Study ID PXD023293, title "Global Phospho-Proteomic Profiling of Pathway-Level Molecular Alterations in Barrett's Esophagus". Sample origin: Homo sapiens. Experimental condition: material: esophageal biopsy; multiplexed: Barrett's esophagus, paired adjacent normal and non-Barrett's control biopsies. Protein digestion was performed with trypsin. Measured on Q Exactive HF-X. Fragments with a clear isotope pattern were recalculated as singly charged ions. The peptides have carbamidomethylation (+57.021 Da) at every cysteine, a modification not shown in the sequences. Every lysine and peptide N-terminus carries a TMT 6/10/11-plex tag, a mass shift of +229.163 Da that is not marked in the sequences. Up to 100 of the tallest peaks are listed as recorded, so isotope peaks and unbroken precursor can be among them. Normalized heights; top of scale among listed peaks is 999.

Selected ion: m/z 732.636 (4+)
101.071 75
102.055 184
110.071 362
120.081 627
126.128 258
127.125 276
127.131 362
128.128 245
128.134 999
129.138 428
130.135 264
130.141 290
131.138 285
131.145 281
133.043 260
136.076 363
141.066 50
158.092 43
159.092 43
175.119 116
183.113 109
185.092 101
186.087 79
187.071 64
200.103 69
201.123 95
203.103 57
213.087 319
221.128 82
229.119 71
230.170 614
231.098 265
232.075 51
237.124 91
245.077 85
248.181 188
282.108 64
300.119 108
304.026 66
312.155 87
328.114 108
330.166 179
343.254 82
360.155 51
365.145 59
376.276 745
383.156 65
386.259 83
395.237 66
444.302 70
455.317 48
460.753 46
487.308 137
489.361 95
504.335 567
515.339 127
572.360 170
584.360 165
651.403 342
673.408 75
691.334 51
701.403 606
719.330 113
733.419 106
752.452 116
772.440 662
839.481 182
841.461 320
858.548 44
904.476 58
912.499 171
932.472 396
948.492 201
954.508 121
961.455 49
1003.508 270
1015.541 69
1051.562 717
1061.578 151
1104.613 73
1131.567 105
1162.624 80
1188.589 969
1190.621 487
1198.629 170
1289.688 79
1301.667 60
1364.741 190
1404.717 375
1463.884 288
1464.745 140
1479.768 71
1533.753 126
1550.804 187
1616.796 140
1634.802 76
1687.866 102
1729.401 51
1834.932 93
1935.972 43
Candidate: LTAGEACAQGLVTEVFPDSTFQK
Confidence: secure, 99%
Modified residues: only the fixed ones
Molecular formula: C124[13C]8H209N29[15N]2O41S
Theoretical neutral mass: 2926.5152 Da
Share of listed intensity explained: 70%
Bond coverage: 19 of 22
From protein: Enoyl-CoA delta isomerase 2 (ECI2, O75521)
Protein positions: 306-328
Ion assignments: y1 at 376.276, y2 at 504.335, y3 at 651.403, y4 at 752.452, y5 at 839.481, y6 at 954.508, y7 at 1051.562, y8 at 1198.629, b1 at 343.254, b2 at 444.302, b3 at 515.339, b4 at 572.360, b5 at 701.403, b6 at 772.440, b7 at 932.472, b8 at 1003.508, b9 at 1131.567, b10 at 1188.589, b11 at 1301.667, y2-NH3 at 487.308, a5 at 673.408, a7 at 904.476, internal QG-CO at 158.092, internal VT-H2O at 183.113, internal PD-CO at 185.092, internal QG at 186.087, internal GE at 187.071, internal AQ at 200.103, internal VT at 201.123, internal TE-CO at 203.103, internal PD at 213.087, internal EV at 229.119, internal TE at 231.098, internal AC at 232.075, internal PDS-H2O at 282.108, internal PDS at 300.119, internal VTE-H2O at 312.155, internal VTE at 330.166, internal FPD at 360.155, imm Q at 101.071, imm E at 102.055, imm F at 120.081, imm C(cam) at 133.043, cleaved tag at 230.170, tag reporter at 126.128, tag reporter at 127.125, tag reporter at 127.131, tag reporter at 128.128, tag reporter at 128.134, tag reporter at 129.138, tag reporter at 130.135, tag reporter at 130.141, tag reporter at 131.138, tag reporter at 131.145